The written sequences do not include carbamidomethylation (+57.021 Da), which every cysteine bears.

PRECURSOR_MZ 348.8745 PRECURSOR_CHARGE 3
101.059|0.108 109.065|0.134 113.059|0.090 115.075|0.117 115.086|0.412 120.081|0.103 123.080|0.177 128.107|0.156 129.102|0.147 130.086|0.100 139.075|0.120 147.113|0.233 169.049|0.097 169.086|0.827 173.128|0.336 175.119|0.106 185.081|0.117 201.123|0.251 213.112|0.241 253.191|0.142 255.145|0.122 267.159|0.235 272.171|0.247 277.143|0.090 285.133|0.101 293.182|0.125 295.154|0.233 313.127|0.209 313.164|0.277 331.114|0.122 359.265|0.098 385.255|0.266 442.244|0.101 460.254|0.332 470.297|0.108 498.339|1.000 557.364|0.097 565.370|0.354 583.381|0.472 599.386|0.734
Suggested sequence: KPFSPELVK [very likely]
Formula: C50H81N11O13; Monoisotopic mass: 1043.6015 Da; Backbone bonds with an ion: 3 of 8; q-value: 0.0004; Precursor neutral mass: 1043.602 Da; Order not fixed by the main ion series: K1-S4, P5-E6, L7-V8
Assigned peaks:
| m/z | ion |
|---|---|
| 147.113 | y1 |
| 359.265 | y3 |
| 293.182 | y5(2+) |
| 460.254 | b4 |
| 129.102 | y1-18 |
| 130.086 | y1-17 |
| 470.297 | y4-18 |
| 442.244 | b4-18 |
| 120.081 | immonium F |

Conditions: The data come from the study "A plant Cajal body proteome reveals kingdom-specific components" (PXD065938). Biological source: Nicotiana benthamiana. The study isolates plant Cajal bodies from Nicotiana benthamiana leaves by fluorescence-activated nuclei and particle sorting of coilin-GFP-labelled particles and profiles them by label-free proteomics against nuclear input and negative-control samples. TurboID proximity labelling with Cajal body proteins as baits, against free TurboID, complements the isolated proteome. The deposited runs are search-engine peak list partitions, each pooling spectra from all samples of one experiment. Sample details: material: leaf nuclear fractions and isolated Cajal bodies; extract: fluorescence-activated sorted nuclei and particles, crosslink reversed; method: label-free, Orbitrap Exploris 480, top20 HCD; pooled peak list. The proteins were cleaved with trypsin. Fragment peaks have been charge-reduced to 1+ wherever their charge could be determined.